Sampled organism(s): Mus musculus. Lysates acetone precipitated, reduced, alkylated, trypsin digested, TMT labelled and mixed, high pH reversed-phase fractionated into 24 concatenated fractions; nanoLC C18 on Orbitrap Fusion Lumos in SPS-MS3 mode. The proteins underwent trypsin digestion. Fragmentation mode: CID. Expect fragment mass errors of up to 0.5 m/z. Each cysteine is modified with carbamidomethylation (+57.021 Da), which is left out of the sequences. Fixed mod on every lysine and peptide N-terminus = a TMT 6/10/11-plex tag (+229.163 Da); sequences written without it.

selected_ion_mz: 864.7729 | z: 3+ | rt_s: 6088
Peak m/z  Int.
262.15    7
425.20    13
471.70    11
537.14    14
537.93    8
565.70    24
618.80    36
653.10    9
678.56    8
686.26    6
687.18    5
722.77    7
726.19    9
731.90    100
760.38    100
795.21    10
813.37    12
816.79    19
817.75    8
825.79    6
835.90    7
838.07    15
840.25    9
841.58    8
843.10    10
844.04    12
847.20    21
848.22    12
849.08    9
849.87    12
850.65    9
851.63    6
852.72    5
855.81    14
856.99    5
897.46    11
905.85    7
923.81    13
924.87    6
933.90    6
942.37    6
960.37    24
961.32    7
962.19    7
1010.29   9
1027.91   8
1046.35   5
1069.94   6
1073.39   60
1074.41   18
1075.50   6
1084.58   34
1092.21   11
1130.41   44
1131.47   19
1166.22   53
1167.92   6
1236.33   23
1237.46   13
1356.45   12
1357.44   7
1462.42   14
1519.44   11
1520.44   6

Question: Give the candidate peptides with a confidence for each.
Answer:
1. PQTGLSFLGPEPEDLEDLYSR | secure

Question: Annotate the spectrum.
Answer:
ion	m/z
y2	262.15
y3	425.20
b8²⁺	537.14
b9²⁺	565.70
y10²⁺	618.80
y5	653.10
b11²⁺	678.56
y12-H2O²⁺	722.77
b5	726.19
y12²⁺	731.90
y13²⁺	760.38
b6-H2O	795.21
b6	813.37
y14²⁺	816.79
b14-H2O²⁺	840.25
b14²⁺	849.87
b15²⁺	905.85
y16²⁺	933.90
b7-H2O	942.37
b7	960.37
y8	1010.29
b17²⁺	1027.91
b8	1073.39
b8 M+1	1074.41
b18²⁺	1084.58
b9	1130.41
b9 M+1	1131.47
b19²⁺	1166.22
y10	1236.33
y10 M+1	1237.46
b11	1356.45
b11 M+1	1357.44
y12	1462.42
y13	1519.44
y13 M+1	1520.44